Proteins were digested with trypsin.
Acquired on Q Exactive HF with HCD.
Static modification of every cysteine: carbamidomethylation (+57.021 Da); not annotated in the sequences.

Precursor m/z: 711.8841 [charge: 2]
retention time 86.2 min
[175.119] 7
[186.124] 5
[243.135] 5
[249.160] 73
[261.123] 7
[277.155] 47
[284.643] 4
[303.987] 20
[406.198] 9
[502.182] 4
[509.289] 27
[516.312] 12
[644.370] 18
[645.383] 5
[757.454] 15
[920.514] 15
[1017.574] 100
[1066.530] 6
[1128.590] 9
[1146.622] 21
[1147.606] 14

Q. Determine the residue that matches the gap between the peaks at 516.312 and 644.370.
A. The peaks are 128.058 apart, matching glutamine (Q) with residue mass 128.059.

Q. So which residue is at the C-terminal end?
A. R = arginine.

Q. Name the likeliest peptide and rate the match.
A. YLEPYLQEVIR
Match confidence: 99%

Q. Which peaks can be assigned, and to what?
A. 1017.574 (y(8)) | 249.160 (a(2)) | 277.155 (b(2)) | 509.289 (y(8)^2) | 1146.622 (y(9)) | 644.370 (y(5)) | 757.454 (y(6)) | 920.514 (y(7)) | 516.312 (y(4)) | 406.198 (b(3)) | 1128.590 (y(9)-H2O) | 175.119 (y(1)) | 261.123 (int. PY) | 243.135 (int. LE)

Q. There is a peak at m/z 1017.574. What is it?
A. The peak at m/z 1017.574 is the ion y(8), which here means the last 8 residues (PYLQEVIR), charge 1+.

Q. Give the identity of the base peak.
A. That's y(8) at m/z 1017.574, in other words the last 8 residues (PYLQEVIR), charge 1+.

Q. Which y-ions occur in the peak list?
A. y1, y4, y5, y6, y7, y8 and y9.

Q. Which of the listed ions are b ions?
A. b2 and b3.